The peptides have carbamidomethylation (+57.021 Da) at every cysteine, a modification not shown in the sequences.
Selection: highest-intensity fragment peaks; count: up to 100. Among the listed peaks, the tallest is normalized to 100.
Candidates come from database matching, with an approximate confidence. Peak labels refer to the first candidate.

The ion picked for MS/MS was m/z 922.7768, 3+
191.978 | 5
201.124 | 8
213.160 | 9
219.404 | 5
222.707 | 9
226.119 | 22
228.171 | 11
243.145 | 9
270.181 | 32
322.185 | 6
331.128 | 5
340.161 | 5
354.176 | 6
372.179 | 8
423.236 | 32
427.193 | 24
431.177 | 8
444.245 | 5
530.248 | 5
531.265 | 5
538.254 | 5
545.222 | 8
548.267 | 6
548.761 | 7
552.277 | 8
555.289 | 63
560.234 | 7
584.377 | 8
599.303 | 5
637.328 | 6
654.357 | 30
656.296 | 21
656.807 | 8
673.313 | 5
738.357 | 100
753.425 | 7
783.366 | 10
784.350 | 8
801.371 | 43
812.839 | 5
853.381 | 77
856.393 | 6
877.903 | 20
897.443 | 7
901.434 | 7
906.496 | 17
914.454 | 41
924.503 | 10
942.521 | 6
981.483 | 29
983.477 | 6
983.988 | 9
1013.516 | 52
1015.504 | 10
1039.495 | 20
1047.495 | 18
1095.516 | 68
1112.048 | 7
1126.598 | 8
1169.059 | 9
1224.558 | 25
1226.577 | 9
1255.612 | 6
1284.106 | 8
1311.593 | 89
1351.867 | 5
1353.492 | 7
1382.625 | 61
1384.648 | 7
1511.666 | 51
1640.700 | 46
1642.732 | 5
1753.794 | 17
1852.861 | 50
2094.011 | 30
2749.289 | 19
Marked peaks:
ion	m/z
y2 +FR	322.185
y3 +T	423.236
y4 +E	552.277
y5 +W	738.357
y6 +D	853.381
y6 2+	427.193
y7 +K	981.483
y8 +N	1095.516
y8 2+	548.267
y9 +E	1224.558
y10 +S	1311.593
y10 2+	656.296
y11 +A	1382.625
y12 +E	1511.666
y13 +E	1640.700
y14 +I	1753.794
y15 +V	1852.861
y16 2+ +I	983.477
y17 +Q	2094.011
y17 2+	1047.495
b2 +LS	201.124
b4 +DD	431.177
b5 +N	545.222
b6 +K	673.313
b7 +Q	801.371
b8 +I	914.454
b9 +V	1013.516
b10 +I	1126.598
b7-H2O	783.366
b7-NH3	784.350
b8-NH3	897.443
b10-NH3 2+	555.289
int(IV)	213.160
int(NK)	243.145
Peptide call: LSDDNKQIVIEEASENKDWETFR
Estimated probability: 0.99
Calculated monoisotopic mass: 2765.3144 Da; Precursor mass error: -2.1 ppm; Matched intensity: 72%; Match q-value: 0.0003; Observed mass: 2765.309 Da; Stretches of unproven order: L1-S2, F22-R23

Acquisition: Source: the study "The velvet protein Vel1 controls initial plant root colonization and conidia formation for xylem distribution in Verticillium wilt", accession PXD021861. The sample was obtained from Verticillium dahliae JR2. Experimental condition: strain: JR2; material: mycelium; medium: potato dextrose medium; time: 72 h growth; extract: GFP-Trap affinity pull-down. Peptides were generated by digestion with trypsin. Instrument = Q Exactive HF. Note that fragments of known charge are reported as if singly charged.